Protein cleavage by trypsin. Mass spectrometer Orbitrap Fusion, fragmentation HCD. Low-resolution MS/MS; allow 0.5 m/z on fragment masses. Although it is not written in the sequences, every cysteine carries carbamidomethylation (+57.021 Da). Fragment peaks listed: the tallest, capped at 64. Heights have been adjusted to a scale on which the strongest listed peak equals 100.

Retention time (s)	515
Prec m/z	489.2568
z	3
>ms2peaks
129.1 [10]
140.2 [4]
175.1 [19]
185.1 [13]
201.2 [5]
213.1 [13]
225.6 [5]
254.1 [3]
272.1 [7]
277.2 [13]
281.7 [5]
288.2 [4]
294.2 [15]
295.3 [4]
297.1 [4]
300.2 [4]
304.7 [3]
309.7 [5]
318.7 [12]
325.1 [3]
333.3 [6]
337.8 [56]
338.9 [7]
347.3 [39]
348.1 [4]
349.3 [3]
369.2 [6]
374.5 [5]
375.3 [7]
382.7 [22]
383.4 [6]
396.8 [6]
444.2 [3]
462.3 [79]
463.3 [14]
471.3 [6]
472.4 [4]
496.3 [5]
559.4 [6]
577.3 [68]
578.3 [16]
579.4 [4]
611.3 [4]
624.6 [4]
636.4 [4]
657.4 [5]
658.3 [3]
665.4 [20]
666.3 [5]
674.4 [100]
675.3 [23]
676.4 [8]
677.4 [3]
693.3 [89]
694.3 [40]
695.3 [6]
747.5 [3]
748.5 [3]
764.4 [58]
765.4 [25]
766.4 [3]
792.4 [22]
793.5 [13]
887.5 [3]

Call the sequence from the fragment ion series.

The precursor has m/z 489.2568 and charge 3+, which gives a neutral mass of 1464.749 Da.

y fragments, read from the C-terminus, starting with one water and one proton (19.018):
y1 175.1: +156.1 = R
y2 288.2: +113.1 = L/I
y3 375.3: +87.1 = S
y4 462.3: +87.0 = S
y5 577.3: +115.0 = D
y6 674.4: +97.1 = P
y? 887.5: +213.1 = a gap that may be G + R, or N + V (this step gives no order)
MH+ exceeds the last y ion by 578.3, corresponding to an unread stretch

b series from the N-terminal end, starting value H+ (1.007):
b2 294.2: +293.2 = a gap that may be H + R (this step gives no order)
b? 636.4: +342.2 = a gap that may be R + W (this step gives no order)
b? 693.3: +56.9 = G
b? 792.4: +99.1 = V

Between the cleavages of b 294.2 and y 887.5, by the precursor mass: 285.1 = a gap that may be E + R, or V + W (this step gives no order)
Between the cleavages of b 636.4 and y 887.5, by the precursor mass: 57.1 = G

Combined: (293.2 Da)(285.1 Da)GGVPDSSLR. These steps give only the mass of each gap. Any L could be I.

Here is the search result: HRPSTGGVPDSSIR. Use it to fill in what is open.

Gap 293.2 -> HR (293.160)
Gap 285.1 -> PST (285.132)
Whole peptide: calculated 1464.743 Da, measured 1464.749.

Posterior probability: 99%
Ion assignments: 175.1 -> y1+, 277.2 -> b2-NH3+, 288.2 -> y2+, 294.2 -> b2+, 318.7 -> b6++, 337.8 -> y6++, 347.3 -> b7++, 375.3 -> y3+, 396.8 -> b8++, 462.3 -> y4+, 463.3 -> y4+ isotope, 577.3 -> y5+, 578.3 -> y5+ isotope, 636.4 -> b6+, 674.4 -> y6+, 693.3 -> b7+, 694.3 -> b7+ isotope, 792.4 -> b8+, 793.5 -> b8+ isotope, 887.5 -> y9+